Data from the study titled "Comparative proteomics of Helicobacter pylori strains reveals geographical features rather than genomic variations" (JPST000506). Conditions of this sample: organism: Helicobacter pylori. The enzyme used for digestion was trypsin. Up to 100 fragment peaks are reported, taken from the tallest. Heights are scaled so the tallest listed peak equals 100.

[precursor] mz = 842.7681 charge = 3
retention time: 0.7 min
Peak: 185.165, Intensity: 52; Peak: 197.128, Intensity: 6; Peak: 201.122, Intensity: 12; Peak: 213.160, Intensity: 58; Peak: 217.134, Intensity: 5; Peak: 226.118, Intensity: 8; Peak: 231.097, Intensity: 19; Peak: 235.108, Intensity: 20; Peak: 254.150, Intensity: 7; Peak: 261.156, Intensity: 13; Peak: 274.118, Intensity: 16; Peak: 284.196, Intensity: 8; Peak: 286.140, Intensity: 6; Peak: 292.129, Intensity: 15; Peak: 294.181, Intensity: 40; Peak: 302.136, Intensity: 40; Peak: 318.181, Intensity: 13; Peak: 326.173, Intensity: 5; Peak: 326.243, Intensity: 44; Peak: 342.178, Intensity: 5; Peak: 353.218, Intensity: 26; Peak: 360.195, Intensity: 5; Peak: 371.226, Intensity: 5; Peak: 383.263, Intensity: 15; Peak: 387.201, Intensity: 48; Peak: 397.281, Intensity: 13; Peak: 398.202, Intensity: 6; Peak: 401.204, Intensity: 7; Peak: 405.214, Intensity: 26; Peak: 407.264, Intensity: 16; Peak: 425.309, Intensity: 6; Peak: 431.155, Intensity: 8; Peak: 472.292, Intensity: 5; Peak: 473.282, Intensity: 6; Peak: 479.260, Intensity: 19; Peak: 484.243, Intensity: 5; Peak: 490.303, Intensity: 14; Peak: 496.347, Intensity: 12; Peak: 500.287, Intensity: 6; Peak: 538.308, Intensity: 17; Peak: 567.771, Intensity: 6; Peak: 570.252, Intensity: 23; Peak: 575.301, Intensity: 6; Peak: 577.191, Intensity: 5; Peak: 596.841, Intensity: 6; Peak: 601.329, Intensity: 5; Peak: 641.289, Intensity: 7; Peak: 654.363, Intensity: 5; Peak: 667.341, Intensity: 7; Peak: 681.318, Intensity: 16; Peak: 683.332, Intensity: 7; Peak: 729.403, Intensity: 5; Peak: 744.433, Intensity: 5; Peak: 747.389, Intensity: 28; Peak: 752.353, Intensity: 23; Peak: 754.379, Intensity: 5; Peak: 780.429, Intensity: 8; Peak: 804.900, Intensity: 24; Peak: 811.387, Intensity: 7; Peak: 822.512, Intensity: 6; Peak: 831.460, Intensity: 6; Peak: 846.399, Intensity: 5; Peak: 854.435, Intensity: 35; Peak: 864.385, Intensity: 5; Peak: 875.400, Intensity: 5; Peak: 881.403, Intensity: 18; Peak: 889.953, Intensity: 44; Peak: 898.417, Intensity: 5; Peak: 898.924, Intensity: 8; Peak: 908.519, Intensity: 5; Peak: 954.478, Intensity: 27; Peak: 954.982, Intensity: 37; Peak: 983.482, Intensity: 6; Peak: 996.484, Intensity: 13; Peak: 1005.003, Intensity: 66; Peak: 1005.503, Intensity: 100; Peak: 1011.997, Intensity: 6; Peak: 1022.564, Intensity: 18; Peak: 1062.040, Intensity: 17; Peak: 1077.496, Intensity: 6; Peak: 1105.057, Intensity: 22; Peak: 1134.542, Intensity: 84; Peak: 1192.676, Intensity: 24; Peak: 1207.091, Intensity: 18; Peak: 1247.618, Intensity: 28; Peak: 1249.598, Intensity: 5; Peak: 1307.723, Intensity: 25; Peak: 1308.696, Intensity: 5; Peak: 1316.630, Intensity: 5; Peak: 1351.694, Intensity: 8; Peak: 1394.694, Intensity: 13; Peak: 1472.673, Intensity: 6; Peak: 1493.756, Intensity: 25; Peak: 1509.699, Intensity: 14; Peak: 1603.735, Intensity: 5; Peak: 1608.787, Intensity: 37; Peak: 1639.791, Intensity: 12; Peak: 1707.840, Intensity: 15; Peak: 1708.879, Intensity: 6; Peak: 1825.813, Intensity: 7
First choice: LGFSITEAVDGEDGLNKLEMLFK - very high
Modifications: none; Theoretical neutral mass: 2525.2723 Da; Mass error: +4.0 ppm; Source protein: Chemotaxis protein CheV3 (cheV3, O25154); Residues: 203-225; Measured neutral mass: 2525.282 Da
What each peak is:
274.118  GFS-H2O internal
286.140  AVD internal
292.129  GFS internal
294.181  y2
302.136  TEA internal
318.181  b3
353.218  KLE-H2O internal
371.226  KLE internal
387.201  b4-H2O
401.204  TEAV internal
405.214  b4
407.264  y3
500.287  b5-H2O
538.308  y4
596.841  y10++
601.329  b6-H2O
654.363  y11++
667.341  y5
747.389  y13++
780.429  y6
804.900  y14++
854.435  y15++
889.953  y16++
908.519  y7
954.478  y17++
954.982  y17++ 13C
996.484  y18-NH3++
1005.003  y18++
1005.503  y18++ 13C
1022.564  y8
1105.057  y20++
1192.676  y10
1207.091  y22++
1307.723  y11
1493.756  y13
1608.787  y14
1707.840  y15